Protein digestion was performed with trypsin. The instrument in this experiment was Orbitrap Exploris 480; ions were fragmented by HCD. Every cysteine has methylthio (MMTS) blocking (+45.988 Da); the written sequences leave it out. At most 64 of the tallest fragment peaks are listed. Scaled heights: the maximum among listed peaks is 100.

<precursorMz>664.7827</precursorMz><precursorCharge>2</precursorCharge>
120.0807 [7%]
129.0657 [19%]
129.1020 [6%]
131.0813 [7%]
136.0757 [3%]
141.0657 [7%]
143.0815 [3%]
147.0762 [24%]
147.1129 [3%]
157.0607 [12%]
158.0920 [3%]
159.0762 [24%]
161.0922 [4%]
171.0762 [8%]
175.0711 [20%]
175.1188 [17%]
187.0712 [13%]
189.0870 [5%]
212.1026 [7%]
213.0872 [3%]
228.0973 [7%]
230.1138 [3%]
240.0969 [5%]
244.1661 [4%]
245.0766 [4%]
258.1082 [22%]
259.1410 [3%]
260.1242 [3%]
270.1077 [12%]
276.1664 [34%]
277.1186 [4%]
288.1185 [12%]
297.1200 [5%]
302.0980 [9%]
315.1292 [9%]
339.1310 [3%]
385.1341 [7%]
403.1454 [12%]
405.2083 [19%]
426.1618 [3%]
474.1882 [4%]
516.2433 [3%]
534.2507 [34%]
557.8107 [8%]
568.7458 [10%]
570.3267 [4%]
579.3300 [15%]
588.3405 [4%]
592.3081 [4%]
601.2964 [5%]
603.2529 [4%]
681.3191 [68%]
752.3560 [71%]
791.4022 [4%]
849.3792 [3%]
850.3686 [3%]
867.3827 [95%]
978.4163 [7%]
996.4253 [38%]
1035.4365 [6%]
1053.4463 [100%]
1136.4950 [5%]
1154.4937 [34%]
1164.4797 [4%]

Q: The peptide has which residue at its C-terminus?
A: Arginine, R.

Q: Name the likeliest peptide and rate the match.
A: SSTGEDAFEETR
Estimated probability: 99%

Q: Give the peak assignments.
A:
175.12,y1
276.17,y2
405.21,y3
534.25,y4
681.32,y5
752.36,y6
867.38,y7
996.43,y8
1053.45,y9
1154.49,y10
175.07,b2
158.09,y1-17
259.14,y2-17
516.24,y4-18
849.38,y7-18
978.42,y8-18
1035.44,y9-18
568.75,y10-18^2
157.06,b2-18
258.11,b3-18
315.13,b4-18
147.08,a2
131.08,int(TG-28)
141.07,int(TG-18)
159.08,int(TG)
161.09,int(ST-28)
171.08,int(ST-18)
187.07,int(GE)
189.09,int(ST)
245.08,int(ED)
270.11,int(TGE-18)
277.12,int(FE)
288.12,int(TGE)
302.10,int(GED)
403.15,int(TGED)
120.08,F immonium

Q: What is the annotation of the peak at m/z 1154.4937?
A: The peak at m/z 1154.4937 is the ion y10, which here means the last 10 residues (TGEDAFEETR), charge 1+.

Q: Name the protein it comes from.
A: Uncharacterized protein (AXG93_104s1000, A0A176WR11), residues 319 to 330.

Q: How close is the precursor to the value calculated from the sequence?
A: The theoretical m/z is 664.7837, which gives an error of -1.5 ppm.

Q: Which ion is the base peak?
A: The ion y9 gives the peak at m/z 1053.4463; it corresponds to the last 9 residues (GEDAFEETR), charge 1+.